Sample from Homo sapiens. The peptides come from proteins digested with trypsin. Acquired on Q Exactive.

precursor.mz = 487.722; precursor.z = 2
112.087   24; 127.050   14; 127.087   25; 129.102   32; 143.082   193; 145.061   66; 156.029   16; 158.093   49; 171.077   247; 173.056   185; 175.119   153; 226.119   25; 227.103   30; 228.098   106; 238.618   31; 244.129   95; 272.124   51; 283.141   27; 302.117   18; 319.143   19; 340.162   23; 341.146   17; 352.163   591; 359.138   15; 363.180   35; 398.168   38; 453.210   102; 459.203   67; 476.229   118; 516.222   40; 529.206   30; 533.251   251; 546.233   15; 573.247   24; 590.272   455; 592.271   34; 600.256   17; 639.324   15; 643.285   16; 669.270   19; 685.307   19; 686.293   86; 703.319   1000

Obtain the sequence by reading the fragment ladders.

The precursor is at m/z 487.722, its charge is 2+, and its neutral mass is 973.429 Da.

Here is the y series, read from the C-terminus and starting from water plus a proton (19.018):
y1 175.119: +156.101 = R
y3 363.180: +188.061 = a gap that fits G + M, or S + T (order open)
y4 476.229: +113.049 = P(+15.99)
y5 533.251: +57.022 = G
y6 590.272: +57.021 = G
y7 703.319: +113.047 = P(+15.99)
Gap between the last y ion and the whole peptide (MH+): 271.12 = a gap that fits D + R (order open)

The b series is read from the N-terminus and starts from a proton (1.007):
b2 173.056: +172.049 = a gap that fits D + G (order open)
b3 272.124: +99.068 = V

Sequence with mass gaps: (172.049 Da)VP[Oxidation]GGP[Oxidation](188.061 Da)R.

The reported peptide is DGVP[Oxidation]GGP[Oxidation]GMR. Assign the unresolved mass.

- DG: calculated 172.048, observed 172.049
- GM: calculated 188.062, observed 188.061
Its calculated mass is 973.429 Da, and the precursor gives 973.429.

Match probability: 0.90
Peak labels:
| m/z | ion |
|---|---|
| 175.119 | y1 |
| 363.180 | y3 |
| 476.229 | y4 |
| 533.251 | y5 |
| 590.272 | y6 |
| 703.319 | y7 |
| 352.163 | y7^2 |
| 173.056 | b2 |
| 272.124 | b3 |
| 158.093 | y1-17 |
| 459.203 | y4-17 |
| 516.222 | y5-17 |
| 573.247 | y6-17 |
| 686.293 | y7-17 |
| 145.061 | a2 |
| 244.129 | a3 |
| 143.082 | int. P[Oxidation]G-28 |
| 171.077 | int. P[Oxidation]G |
| 228.098 | int. P[Oxidation]GG |
| 302.117 | int. P[Oxidation]GM |
| 341.146 | int. P[Oxidation]GGP[Oxidation] |
| 359.138 | int. GP[Oxidation]GM |
| 398.168 | int. P[Oxidation]GGP[Oxidation]G |
| 529.206 | int. P[Oxidation]GGP[Oxidation]GM |
| 112.087 | Imm-R-17 |